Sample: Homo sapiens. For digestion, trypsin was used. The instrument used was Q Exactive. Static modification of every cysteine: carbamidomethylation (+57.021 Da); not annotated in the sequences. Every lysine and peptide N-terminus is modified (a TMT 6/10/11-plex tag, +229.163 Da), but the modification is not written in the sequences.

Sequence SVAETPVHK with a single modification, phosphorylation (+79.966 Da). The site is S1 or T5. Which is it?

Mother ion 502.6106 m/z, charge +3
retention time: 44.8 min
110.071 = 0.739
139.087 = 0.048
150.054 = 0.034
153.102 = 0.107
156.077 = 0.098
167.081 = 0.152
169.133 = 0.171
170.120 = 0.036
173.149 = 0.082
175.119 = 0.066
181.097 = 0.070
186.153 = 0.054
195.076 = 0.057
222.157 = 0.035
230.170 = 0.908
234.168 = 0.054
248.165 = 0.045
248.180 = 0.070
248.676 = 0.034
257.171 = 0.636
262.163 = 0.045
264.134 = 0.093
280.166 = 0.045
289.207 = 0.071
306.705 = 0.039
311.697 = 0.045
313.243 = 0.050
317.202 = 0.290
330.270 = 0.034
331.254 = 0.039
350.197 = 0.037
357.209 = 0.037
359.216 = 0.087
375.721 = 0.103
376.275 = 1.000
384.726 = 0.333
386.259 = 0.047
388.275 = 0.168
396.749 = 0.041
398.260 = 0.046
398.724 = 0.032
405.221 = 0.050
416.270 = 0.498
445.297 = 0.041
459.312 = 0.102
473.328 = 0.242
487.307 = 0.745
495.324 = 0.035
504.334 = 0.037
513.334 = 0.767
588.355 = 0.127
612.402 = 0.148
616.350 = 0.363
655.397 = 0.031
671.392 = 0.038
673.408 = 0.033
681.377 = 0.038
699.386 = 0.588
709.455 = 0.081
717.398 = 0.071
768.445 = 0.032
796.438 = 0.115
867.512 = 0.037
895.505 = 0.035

Result: site T5, SVAET(ph)PVHK. Agreement with b(2) at 416.270, b(3) at 487.307 and b(4) at 616.350 is found for T5 but not for S1.

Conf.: 0.99
Peaks accounted for: immonium H (110.07), cleaved tag (230.17), y(2)(2+) (257.17), a(1) (289.21), y(3)(2+) (306.71), b(1) (317.20), y(1) (376.28), a(2) (388.28), y(5)-H3PO4(2+) (396.75), b(2)-H2O (398.26), b(2) (416.27), a(3) (459.31), b(3) (487.31), y(2)-H2O (495.32), y(2) (513.33), a(4) (588.36), y(3) (612.40), b(4) (616.35), b(5)-H3PO4 (699.39), y(4) (709.46), b(6)-H3PO4 (796.44), b(7)-H3PO4 (895.51)